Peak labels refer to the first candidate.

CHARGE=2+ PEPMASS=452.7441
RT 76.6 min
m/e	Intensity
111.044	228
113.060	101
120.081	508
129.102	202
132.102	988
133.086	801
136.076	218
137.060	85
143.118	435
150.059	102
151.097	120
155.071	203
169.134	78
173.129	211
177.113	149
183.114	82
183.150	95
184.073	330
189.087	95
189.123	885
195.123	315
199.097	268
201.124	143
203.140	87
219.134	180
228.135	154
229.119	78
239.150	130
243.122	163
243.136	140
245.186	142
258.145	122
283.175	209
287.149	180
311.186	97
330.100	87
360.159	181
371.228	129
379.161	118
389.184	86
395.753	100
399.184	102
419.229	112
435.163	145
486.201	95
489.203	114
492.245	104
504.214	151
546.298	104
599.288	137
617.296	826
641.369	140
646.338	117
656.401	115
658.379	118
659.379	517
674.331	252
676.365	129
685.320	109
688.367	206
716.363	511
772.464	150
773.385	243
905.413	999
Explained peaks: 132.102 -> y1 +L; 189.123 -> y2 +G; 258.145 -> b2 +KE; 389.184 -> b3 +M; 504.214 -> b4 +D; 617.296 -> b5 +L; 716.363 -> b6 +V; 773.385 -> b7 +G; 486.201 -> b4-H2O; 599.288 -> b5-H2O; 688.367 -> a6; 360.159 -> int(MDL); 489.203 -> int(EMDL)
Proposed peptide: KEMDLVGL (prob. 0.99)
Mods: none; Calculated mass: 903.4736 Da; Error: +0.1 ppm; Explained intensity: 31%; Cleavages seen: 6 of 7; Source protein: ATP-dependent RNA helicase DDX54 (DDX54, Q8TDD1); Position in protein: 535-542; Species: Homo sapiens; Precursor neutral mass: 903.474 Da

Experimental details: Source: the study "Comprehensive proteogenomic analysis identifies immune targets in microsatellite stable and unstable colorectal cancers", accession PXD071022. Sample from Homo sapiens. Conditions of this sample: material: primary tumor tissue (large intestine); clinical group: colorectal adenocarcinoma; extract: HLA class I peptides (W6/32 immunoprecipitation). The peptides were measured without protease digestion. MS used: Orbitrap Ascend.